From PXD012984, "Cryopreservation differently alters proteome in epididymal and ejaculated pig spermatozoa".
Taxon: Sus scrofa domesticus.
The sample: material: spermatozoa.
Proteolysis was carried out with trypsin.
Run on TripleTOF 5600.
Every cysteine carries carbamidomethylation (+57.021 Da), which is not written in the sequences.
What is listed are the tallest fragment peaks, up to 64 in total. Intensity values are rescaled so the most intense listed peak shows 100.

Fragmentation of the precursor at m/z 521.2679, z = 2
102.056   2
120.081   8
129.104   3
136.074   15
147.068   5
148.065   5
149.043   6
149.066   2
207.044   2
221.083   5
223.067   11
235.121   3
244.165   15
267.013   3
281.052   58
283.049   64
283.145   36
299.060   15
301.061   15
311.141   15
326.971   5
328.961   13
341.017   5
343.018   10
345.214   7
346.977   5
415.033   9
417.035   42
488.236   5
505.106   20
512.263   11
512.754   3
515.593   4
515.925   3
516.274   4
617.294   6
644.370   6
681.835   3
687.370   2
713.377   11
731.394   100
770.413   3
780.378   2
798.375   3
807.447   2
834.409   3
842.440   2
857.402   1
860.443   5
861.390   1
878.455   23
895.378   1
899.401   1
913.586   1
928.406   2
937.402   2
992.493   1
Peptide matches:
* YFSGELTPK | 98%
Modified residues: none
Chemical formula: C49H72N10O15
Calculated monoisotopic mass: 1040.5179 Da
Precursor mass error: +3.2 ppm
Measured neutral mass: 1040.521 Da
Order taken from the database: G4-L6, P8-K9
Identified fragments:
y2 +PK 244.165
y3 +T 345.214
y6 +GEL 644.370
y7 +S 731.394
y8 +F 878.455
b2 +YF 311.141
b7 798.375
y1-H2O 129.104
y7-H2O 713.377
y8-H2O 860.443
a2 283.145
parent-H2O^2 512.263
parent-NH3^2 512.754
imm. E 102.056
imm. F 120.081
imm. Y 136.074